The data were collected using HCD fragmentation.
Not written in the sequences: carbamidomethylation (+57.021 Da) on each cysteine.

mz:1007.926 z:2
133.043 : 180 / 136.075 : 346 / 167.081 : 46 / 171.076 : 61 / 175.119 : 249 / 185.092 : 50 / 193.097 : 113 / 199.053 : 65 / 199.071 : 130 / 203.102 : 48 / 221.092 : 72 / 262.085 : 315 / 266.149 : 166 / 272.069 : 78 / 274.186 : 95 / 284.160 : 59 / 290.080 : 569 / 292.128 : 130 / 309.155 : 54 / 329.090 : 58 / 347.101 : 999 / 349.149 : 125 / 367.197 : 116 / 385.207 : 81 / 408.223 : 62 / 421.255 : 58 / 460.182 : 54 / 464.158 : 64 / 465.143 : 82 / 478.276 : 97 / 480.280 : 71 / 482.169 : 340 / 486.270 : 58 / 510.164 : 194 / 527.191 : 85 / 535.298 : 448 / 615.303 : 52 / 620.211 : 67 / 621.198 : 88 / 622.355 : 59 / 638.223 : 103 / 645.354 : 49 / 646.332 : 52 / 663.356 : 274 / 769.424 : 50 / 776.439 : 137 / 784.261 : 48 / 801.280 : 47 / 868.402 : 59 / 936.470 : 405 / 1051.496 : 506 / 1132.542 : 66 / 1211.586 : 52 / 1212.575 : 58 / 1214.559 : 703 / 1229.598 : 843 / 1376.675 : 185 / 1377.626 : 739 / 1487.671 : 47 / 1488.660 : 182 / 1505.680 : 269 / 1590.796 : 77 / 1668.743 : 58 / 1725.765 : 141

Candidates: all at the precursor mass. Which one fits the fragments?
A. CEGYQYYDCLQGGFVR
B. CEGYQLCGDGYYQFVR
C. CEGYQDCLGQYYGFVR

A. Matched ions (b and y): 19 for A, 11 for B and 12 for C.

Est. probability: 99%
Fragment assignments: 347.101 [b3]; 1377.626 [y11]; 1214.559 [y10]; 290.080 [b2]; 1051.496 [y9]; 535.298 [y5]; 936.470 [y8]; 136.075 [imm Y]; 482.169 [a4]; 262.085 [a2]; 663.356 [y6]; 1505.680 [y12]; 175.119 [y1]; 510.164 [b4]; 1488.660 [y12-NH3]; 133.043 [a1]; 1725.765 [y14]; 776.439 [y7]; 292.128 [int(YQ)]; 349.149 [int(GYQ)]; 193.097 [int(GY-CO)]; 638.223 [b5]; 478.276 [y4]; 274.186 [y2]; 621.198 [b5-NH3]; 272.069 [b2-H2O]; 221.092 [int(GY)]; 620.211 [b5-H2O]; 421.255 [y3]; 1668.743 [y13]; 329.090 [b3-H2O]; 646.332 [y6-NH3]; 784.261 [b6-NH3]; 801.280 [b6]; 1487.671 [y12-H2O]